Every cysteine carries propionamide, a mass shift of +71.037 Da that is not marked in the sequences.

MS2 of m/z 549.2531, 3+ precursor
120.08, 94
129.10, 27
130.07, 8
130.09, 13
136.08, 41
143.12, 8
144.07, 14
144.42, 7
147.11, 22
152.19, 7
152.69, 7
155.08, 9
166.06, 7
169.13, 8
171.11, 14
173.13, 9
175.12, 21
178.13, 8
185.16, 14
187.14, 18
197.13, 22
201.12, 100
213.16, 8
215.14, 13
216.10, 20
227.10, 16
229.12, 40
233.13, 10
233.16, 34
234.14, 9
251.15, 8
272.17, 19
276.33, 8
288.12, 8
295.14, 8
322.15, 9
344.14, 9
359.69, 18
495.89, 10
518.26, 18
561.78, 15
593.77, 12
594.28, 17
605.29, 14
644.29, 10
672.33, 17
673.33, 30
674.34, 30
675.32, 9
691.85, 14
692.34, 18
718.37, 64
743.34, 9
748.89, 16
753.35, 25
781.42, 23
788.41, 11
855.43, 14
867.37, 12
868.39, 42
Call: (ac)-TTNTSPM(ox)HPYWPR
Conf.: high
Modifications: acetylation on the N-terminus and oxidation on M7
Chemical formula: C73H104N20O22S
Theoretical neutral mass: 1644.7355 Da
Protein's organism: Bos taurus
Order taken from the database: T2-T4, S5-P6, P9-W11
Ion assignments: 718.37 (y5) | 136.08 (Imm-Y) | 175.12 (y1) | 272.17 (y2) | 359.69 (y5++) | 594.28 (y9++ isotope) | 227.10 (b2-H2O) | 561.78 (y9-CH4SO++) | 144.07 (b1) | 855.43 (y6) | 593.77 (y9++) | 644.29 (b6) | 743.34 (y12-NH3++)

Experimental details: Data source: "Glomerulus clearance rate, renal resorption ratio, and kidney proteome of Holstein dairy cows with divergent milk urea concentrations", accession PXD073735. Sample organism: Bos taurus. Conditions of this sample: strain: German Holstein; material: kidney cortex and medulla; medium: total mixed ration, 15% crude protein. Digestion protease: trypsin. Measured on Q Exactive HF.